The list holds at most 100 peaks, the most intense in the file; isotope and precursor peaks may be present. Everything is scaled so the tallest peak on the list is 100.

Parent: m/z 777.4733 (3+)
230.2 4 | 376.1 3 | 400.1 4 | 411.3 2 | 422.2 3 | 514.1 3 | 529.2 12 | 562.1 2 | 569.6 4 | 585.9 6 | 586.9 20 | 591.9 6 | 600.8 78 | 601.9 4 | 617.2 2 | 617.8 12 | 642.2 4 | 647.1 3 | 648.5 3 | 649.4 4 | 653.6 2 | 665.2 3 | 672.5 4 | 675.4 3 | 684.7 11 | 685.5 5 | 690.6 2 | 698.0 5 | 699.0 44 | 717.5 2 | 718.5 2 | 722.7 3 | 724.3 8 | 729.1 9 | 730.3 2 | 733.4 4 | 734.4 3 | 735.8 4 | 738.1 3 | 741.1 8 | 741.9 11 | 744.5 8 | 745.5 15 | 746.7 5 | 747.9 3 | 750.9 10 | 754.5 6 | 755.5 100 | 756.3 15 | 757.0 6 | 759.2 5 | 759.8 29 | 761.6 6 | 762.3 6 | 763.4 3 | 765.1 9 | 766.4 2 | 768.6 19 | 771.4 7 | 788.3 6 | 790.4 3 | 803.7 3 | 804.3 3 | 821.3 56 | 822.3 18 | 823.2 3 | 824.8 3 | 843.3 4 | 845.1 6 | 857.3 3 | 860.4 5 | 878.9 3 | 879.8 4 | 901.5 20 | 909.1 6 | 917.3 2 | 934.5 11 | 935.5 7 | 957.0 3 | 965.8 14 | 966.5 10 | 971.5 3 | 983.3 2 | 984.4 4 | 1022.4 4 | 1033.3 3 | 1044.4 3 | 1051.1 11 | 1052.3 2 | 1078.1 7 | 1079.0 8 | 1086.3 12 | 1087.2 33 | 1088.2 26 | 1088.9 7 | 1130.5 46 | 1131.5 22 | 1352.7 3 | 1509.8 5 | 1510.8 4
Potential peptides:
1. [TMT6plex]-GLEINSK[TMT6plex]PVLPPINPQR, very strong
PTMs: a TMT 6/10/11-plex tag on the N-terminus and a TMT 6/10/11-plex tag on K7
Formula: C100[13C]8H182N26[15N]2O28
Mass error: +4.0 ppm
Share of listed intensity explained: 49%
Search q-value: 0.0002
Precursor neutral mass: 2329.398 Da
Order not shown by the fragments: G1-E3, N5-S6, P12-I13, N14-R17
Marked peaks: 514.1 (y4+); 529.2 (b3+); 600.8 (b7++); 649.4 (b8++); 699.0 (b9++); 724.3 (y6+); 744.5 (y11++); 755.5 (b10++); 821.3 (y7+); 822.3 (y7+ iso1); 843.3 (b6+); 845.1 (y13++); 901.5 (y14++); 909.1 (b13++); 934.5 (y8+); 935.5 (y8+ iso1); 965.8 (y15++ or b14++); 1130.5 (y10+); 1131.5 (y10+ iso1); 1509.8 (b10+); 1510.8 (b10+ iso1)

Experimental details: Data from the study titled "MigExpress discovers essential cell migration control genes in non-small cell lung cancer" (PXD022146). Material from Homo sapiens was analysed. The peptides result from digestion with trypsin. How were the spectra acquired? On Orbitrap Fusion Lumos, using CID. Low-resolution MS/MS; allow 0.5 m/z on fragment masses.